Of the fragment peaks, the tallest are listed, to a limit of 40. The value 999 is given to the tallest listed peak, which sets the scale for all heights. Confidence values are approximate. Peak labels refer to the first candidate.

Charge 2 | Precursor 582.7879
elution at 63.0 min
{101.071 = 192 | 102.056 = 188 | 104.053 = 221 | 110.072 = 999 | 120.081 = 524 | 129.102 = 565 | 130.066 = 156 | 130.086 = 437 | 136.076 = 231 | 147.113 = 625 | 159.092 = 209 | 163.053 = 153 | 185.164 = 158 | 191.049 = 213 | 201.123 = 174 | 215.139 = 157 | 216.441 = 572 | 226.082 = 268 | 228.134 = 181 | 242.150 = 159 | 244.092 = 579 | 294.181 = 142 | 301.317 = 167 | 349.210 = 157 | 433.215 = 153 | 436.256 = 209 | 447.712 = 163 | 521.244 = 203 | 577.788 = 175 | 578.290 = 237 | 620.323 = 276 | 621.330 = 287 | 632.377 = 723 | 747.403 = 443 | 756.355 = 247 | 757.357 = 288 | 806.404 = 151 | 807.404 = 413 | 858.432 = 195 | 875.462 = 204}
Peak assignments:
147.113 y1
294.181 y2
436.256 y4
632.377 y6
747.403 y7
875.462 y8
191.049 b2
129.102 y1-H2O
130.086 y1-NH3
858.432 y8-NH3
163.053 a2
242.150 internal VAA
101.071 imm. Q
120.081 imm. F
Proposed peptides: {"SCVQDPVAAFK": "very strong, 99%"}
Mods: none; Calculated monoisotopic mass: 1163.5645 Da; Intensity explained: 41%; Backbone bonds with an ion: 7 of 10; Protein: Protein TANC1 (Tanc1, Q0VGY8); Organism: Mus musculus; Observed mass: 1163.561 Da; Order taken from the database: S1-C2, P6-V7

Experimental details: The sample was taken from Mus musculus. Protease used: trypsin. Fragment spectra were generated by HCD and measured on Q Exactive HF.